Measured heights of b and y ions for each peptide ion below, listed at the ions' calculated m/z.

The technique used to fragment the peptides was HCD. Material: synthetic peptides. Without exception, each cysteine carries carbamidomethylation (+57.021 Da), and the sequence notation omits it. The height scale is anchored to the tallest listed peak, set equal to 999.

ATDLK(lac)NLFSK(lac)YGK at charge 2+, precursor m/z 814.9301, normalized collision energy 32
moz 147.11 h 204 annotation y1
moz 173.09 h 214 annotation b2
moz 204.13 h 651 annotation y2
moz 288.12 h 999 annotation b3
moz 358.18 h 75 annotation b6++
moz 367.20 h 698 annotation y3
moz 401.20 h 236 annotation b4
moz 401.21 h 236 annotation y6++
moz 567.31 h 315 annotation y4
moz 601.32 h 163 annotation b5
moz 614.83 h 61 annotation y9++
moz 654.35 h 663 annotation y5
moz 671.37 h 15 annotation y10++
moz 713.37 h 13 annotation b11++
moz 715.36 h 76 annotation b6
moz 779.41 h 6 annotation y12++
moz 801.41 h 869 annotation y6
moz 828.45 h 78 annotation b7
moz 914.50 h 377 annotation y7
moz 975.51 h 32 annotation b8
moz 1028.54 h 991 annotation y8
moz 1062.55 h 7 annotation b9
moz 1228.66 h 489 annotation y9
moz 1262.66 h 7 annotation b10
moz 1341.74 h 102 annotation y10
moz 1456.77 h 95 annotation y11

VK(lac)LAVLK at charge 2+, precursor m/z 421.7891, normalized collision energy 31
moz 147.11 h 528 annotation y1
moz 242.66 h 2 annotation b4++
moz 260.20 h 391 annotation y2
moz 272.20 h 54 annotation y5++
moz 300.19 h 557 annotation b2
moz 359.27 h 151 annotation y3
moz 372.25 h 132 annotation y6++
moz 413.28 h 190 annotation b3
moz 430.30 h 244 annotation y4
moz 484.31 h 353 annotation b4
moz 543.39 h 999 annotation y5
moz 583.38 h 115 annotation b5
moz 696.47 h 19 annotation b6
moz 743.50 h 677 annotation y6

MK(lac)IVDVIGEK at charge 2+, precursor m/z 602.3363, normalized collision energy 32
moz 147.11 h 195 annotation y1
moz 276.16 h 87 annotation y2
moz 332.16 h 999 annotation b2
moz 333.18 h 450 annotation y3
moz 445.25 h 208 annotation b3
moz 446.26 h 308 annotation y4
moz 536.82 h 22 annotation y9++
moz 544.32 h 10 annotation b4
moz 545.33 h 202 annotation y5
moz 659.34 h 42 annotation b5
moz 660.36 h 254 annotation y6
moz 758.41 h 33 annotation b6
moz 759.42 h 621 annotation y7
moz 871.50 h 4 annotation b7
moz 872.51 h 903 annotation y8
moz 928.52 h 6 annotation b8
moz 1072.62 h 204 annotation y9